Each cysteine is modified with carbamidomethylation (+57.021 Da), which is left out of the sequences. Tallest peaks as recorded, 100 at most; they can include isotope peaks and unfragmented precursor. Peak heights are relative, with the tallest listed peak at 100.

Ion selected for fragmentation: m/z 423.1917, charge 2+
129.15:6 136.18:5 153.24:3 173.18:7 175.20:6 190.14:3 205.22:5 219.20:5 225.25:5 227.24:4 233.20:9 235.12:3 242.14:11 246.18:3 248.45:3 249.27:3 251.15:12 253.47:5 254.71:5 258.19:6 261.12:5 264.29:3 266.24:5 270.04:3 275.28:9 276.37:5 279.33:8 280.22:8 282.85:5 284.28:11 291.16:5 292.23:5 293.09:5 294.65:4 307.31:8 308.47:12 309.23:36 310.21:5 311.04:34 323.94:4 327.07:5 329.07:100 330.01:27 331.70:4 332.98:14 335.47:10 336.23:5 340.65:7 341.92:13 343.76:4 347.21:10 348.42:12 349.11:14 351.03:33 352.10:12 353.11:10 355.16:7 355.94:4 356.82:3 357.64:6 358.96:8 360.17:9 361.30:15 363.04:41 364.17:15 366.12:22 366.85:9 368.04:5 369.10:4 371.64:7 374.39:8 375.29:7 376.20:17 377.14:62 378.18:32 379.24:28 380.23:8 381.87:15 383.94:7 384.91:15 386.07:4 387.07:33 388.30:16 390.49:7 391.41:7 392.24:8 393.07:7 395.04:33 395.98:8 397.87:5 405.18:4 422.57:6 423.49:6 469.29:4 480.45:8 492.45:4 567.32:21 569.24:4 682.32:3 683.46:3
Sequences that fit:
#1 YDSTHGR(+10) [50%]
Peak annotations: {"242.14": "y2", "567.32": "y5", "284.28": "y5(2+)", "682.32": "y6", "341.92": "y6(2+)", "279.33": "b2", "366.12": "b3", "361.30": "y3-H2O", "261.12": "b2-H2O", "251.15": "a2"}

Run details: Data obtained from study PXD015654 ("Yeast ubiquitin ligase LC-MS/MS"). The sample was prepared from Saccharomyces cerevisiae. The study screens for substrates of the yeast ubiquitin ligase Hrt3 (F-box subunit of the SCF complex) by combining SILAC quantitative proteomics with Hrt3 overexpression and knockout. Light- and heavy-labelled cultures are mixed, and ubiquitin conjugates or total lysates are separated by SDS-PAGE into gel slices for LC-MS/MS. Recorded for this sample: material: cells; medium: synthetic complete medium (SILAC light/heavy); time: early logarithmic phase. Proteolysis was carried out with trypsin. Spectra from LTQ Orbitrap Velos, fragmentation method CID. Fragments were measured at unit resolution, so match them within 0.5 m/z.